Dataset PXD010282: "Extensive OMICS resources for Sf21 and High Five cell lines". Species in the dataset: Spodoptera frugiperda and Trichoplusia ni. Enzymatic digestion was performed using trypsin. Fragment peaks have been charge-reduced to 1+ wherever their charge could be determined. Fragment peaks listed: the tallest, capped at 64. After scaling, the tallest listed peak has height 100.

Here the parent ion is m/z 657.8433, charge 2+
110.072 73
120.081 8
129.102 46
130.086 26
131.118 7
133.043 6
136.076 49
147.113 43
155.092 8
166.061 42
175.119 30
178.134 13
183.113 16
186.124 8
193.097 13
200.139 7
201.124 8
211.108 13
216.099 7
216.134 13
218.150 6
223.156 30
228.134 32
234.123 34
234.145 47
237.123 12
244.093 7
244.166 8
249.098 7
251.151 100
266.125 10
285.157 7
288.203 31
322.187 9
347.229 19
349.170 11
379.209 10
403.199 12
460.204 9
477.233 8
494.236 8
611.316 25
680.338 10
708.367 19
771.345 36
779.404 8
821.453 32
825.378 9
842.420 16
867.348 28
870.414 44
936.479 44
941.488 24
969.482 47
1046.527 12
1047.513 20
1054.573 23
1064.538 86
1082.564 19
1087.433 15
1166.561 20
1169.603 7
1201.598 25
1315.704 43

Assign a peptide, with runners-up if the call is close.
LHQDIYQEIR
P(correct): 0.99
Not ruled out: none

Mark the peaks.
b2+ 251.151 | y8+ 1064.538 | immonium H 110.072 | immonium Y 136.076 | y7+ 936.479 | y6+ 821.453 | y2+ 288.203 | a2+ 223.156 | y1+ 175.119 | y9+ 1201.598 | y8-NH3+ 1047.513 | y5+ 708.367 | y8-H2O+ 1046.527 | b3+ 379.209 | b4+ 494.236

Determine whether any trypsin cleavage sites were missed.
There are none.

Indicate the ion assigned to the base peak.
m/z 251.151, ion b2+, the first 2 residues (LH), charge 1+.

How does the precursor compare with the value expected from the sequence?
The theoretical value, m/z 657.8437, yields a relative error of -0.6 ppm.